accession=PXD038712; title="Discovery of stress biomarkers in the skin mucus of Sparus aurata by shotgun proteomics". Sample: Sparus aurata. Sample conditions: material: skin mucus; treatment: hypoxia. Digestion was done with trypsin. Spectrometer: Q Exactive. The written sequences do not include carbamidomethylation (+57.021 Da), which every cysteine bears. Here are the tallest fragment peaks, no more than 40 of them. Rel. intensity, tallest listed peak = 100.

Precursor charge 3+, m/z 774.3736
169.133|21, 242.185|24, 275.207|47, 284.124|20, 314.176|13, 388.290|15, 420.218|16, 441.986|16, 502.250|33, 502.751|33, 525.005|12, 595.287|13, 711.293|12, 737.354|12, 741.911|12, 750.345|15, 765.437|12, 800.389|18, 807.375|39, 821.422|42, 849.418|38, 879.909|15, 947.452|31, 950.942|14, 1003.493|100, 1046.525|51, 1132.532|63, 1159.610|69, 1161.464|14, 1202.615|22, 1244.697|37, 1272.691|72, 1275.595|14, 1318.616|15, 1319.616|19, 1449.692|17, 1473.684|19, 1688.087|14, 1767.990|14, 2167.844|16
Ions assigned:
1003.493  y10
502.250  y10++
1132.532  b11
595.287  b12++
1318.616  b13
502.751  y10++ isotope
1319.616  b13 isotope
Proposed sequence: SATQIKTETDGGESGGSEPARSR
Certainty: uncertain
Likely also present: RATVENEFVLLKK/2 at m/z 773.95, with y2 275.207, y3 388.290, b7 800.389, b9 1046.525, b10 1159.610, b11 1272.691